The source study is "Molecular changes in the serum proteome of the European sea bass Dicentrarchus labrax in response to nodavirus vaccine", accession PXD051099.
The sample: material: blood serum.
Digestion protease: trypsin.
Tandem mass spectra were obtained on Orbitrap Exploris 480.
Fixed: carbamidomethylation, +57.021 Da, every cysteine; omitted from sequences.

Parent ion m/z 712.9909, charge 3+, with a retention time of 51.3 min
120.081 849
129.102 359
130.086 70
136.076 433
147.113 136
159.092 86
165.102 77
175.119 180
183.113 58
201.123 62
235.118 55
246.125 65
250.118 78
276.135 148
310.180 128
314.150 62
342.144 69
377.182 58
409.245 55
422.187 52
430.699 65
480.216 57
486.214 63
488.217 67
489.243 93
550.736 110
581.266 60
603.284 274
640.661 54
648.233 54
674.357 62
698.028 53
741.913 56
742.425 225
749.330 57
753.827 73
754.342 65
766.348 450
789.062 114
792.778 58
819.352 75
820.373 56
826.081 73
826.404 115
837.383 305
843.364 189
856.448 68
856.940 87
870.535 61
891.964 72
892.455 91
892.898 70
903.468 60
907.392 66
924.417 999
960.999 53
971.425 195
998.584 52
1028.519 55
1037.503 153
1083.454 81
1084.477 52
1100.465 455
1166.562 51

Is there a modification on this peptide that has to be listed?
Modifications to report: none.

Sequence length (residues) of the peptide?
18 residues in total.

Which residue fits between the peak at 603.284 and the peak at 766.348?
Between the peaks lies a gap of 163.064, matching tyrosine (Y), for which the residue mass is 163.063.

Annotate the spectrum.
120.081 → immonium F
136.076 → immonium Y
175.119 → y1
183.113 → internal IS-H2O
201.123 → internal IS
422.187 → b7 2+
480.216 → b4
486.214 → b8 2+
489.243 → y4
550.736 → b9 2+
581.266 → b5
603.284 → y5
766.348 → y6
837.383 → y7
843.364 → b7
907.392 → y8-NH3
924.417 → y8
971.425 → b8
1037.503 → y9
1100.465 → b9

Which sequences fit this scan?
* VNEHTFDQEISAYNNAER (99%)